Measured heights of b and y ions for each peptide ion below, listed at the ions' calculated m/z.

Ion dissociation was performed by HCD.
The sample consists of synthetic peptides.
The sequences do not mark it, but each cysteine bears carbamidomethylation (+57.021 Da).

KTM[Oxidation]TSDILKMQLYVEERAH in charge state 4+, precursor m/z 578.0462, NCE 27
156.08; 26 <y1>
192.11; 5 <y3^2>
227.11; 3 <y2>
230.15; 2 <b2>
256.63; 15 <y4^2>
321.15; 15 <y5^2>
370.69; 25 <y6^2>
377.19; 2 <b3>
383.21; 6 <y3>
425.88; 2 <y10^3>
452.22; 15 <y7^2>
468.57; 13 <y11^3>
506.27; 8 <y12^3>
508.76; 5 <y8^2>
512.26; 30 <y4>
517.78; 2 <b9^2>
543.96; 24 <y13^3>
556.96; 1 <b14^3>
572.79; 7 <y9^2>
583.30; 9 <b10^2>
638.31; 29 <y10^2>
641.30; 100 <y5>
645.00; 4 <y16^3>
647.33; 50 <b11^2>
680.29; 27 <b6>
694.01; 5 <y17^3>
695.02; 8 <b17^3>
702.36; 34 <y11^2>
703.87; 80 <b12^2>
718.70; 21 <b18^3>
727.69; 17 <y18^3>
740.37; 68 <y6>
758.90; 13 <y12^2>
785.40; 34 <b13^2>
793.38; 22 <b7>
815.44; 2 <y13^2>
834.94; 6 <b14^2>
872.96; 2 <y14^2>
899.46; 5 <b15^2>
903.43; 16 <y7>
906.46; 26 <b8>
916.47; 4 <y15^2>
967.00; 5 <y16^2>
1016.52; 3 <y8>
1034.56; 2 <b9>

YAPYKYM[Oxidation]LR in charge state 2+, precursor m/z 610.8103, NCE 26
175.12; 1 <y1>
235.11; 6 <b2>
288.20; 1 <y2>
332.16; 1 <b3>
363.70; 1 <y5^2>
435.24; 1 <y3>
445.23; 2 <y6^2>
493.76; 100 <y7^2>
495.22; 1 <b4>
529.28; 10 <y8^2>
598.30; 7 <y4>
623.32; 1 <b5>
726.40; 7 <y5>
786.38; 1 <b6>
889.46; 4 <y6>
986.51; 14 <y7>

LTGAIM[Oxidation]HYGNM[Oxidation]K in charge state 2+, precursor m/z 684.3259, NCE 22
147.11; 10 <y1>
215.14; 16 <b2>
272.16; 6 <b3>
294.15; 8 <y2>
343.20; 30 <b4>
408.19; 13 <y3>
456.28; 18 <b5>
465.21; 21 <y4>
513.23; 9 <y8^2>
548.75; 8 <y9^2>
577.26; 100 <y10^2>
611.27; 14 <b11^2>
627.78; 54 <y11^2>
628.28; 57 <y5>
740.38; 18 <b7>
765.33; 26 <y6>
903.44; 16 <b8>
912.37; 44 <y7>
960.46; 8 <b9>
1025.45; 17 <y8>
1074.50; 10 <b10>
1096.49; 4 <y9>
1153.51; 15 <y10>
1221.54; 5 <b11>

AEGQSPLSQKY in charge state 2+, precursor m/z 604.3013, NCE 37
182.08; 16 <y1>
201.09; 100 <b2>
258.11; 15 <b3>
310.18; 64 <y2>
368.21; 12 <y6^2>
386.17; 5 <b4>
411.72; 1 <y7^2>
438.23; 13 <y3>
473.20; 8 <b5>
525.27; 50 <y4>
638.35; 10 <y5>
683.34; 2 <b7>
735.40; 63 <y6>
822.44; 31 <y7>
950.49; 1 <y8>
1007.52; 21 <y9>
1136.56; 1 <y10>

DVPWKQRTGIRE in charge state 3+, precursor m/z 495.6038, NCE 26
148.06; 3 <y1>
215.10; 8 <b2>
312.16; 1 <b3>
430.24; 2 <y7^2>
455.75; 1 <b7^2>
474.27; 1 <y4>
494.29; 7 <y8^2>
587.33; 11 <y9^2>
635.85; 100 <y10^2>

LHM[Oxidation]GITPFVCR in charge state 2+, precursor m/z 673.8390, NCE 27
175.12; 19 <y1>
251.15; 100 <b2>
398.19; 20 <b3>
455.21; 6 <b4>
568.29; 10 <b5>
617.30; 53 <y10^2>
678.34; 30 <y5>
779.39; 30 <y6>
949.49; 52 <y8>
1096.53; 57 <y9>

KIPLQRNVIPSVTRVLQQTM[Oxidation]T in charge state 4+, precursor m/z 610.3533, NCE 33
120.07; 88 <y1>
242.19; 100 <b2>
267.10; 71 <y2>
339.24; 1 <b3>
368.15; 25 <y3>
416.26; 1 <b11^3>
425.77; 4 <b7^2>
475.30; 56 <b8^2>
496.21; 3 <y4>
531.84; 98 <b9^2>
535.00; 5 <b14^3>
568.02; 13 <b15^3>
580.37; 3 <b10^2>
580.38; 3 <b5>
605.72; 37 <b16^3>
623.89; 12 <b11^2>
648.40; 51 <b17^3>
673.42; 6 <b12^2>
691.09; 34 <b18^3>
700.72; 16 <y18^3>
724.77; 13 <b19^3>
851.53; 75 <b15^2>
908.07; 12 <b16^2>
972.10; 15 <b17^2>
1036.13; 7 <b18^2>
1062.68; 11 <b9>

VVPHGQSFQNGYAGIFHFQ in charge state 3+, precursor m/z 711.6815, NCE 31
147.08; 6 <y1>
199.14; 34 <b2>
294.14; 22 <y2>
346.18; 3 <y5^2>
426.72; 3 <b8^2>
431.20; 65 <y3>
490.75; 4 <b9^2>
491.74; 4 <y8^2>
547.77; 5 <b10^2>
576.28; 15 <b11^2>
577.27; 4 <y10^2>
578.27; 52 <y4>
618.34; 11 <b6>
691.36; 17 <y5>
705.37; 12 <b7>
748.38; 85 <y6>
819.41; 100 <y7>
852.44; 20 <b8>
919.42; 5 <y16^2>
967.95; 6 <y17^2>
980.49; 19 <b9>
982.48; 22 <y8>
1039.50; 24 <y9>
1094.54; 7 <b10>
1151.56; 26 <b11>
1153.54; 20 <y10>

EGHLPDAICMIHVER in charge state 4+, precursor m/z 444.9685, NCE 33
175.12; 27 <y1>
187.07; 2 <b2>
270.65; 37 <y4^2>
304.16; 18 <y2>
315.49; 3 <y7^3>
324.13; 34 <b3>
327.19; 18 <y5^2>
353.18; 3 <y8^3>
360.67; 1 <b7^2>
392.71; 12 <y6^2>
403.23; 43 <y3>
437.21; 22 <b4>
472.73; 100 <y7^2>
529.27; 14 <y8^2>
534.27; 2 <b5>
540.29; 99 <y4>
564.79; 4 <y9^2>
622.30; 1 <y10^2>
649.29; 7 <b6>
653.37; 64 <y5>
670.83; 3 <y11^2>
720.33; 24 <b7>
784.41; 31 <y6>
833.42; 1 <b8>
944.44; 22 <y7>
1057.53; 1 <y8>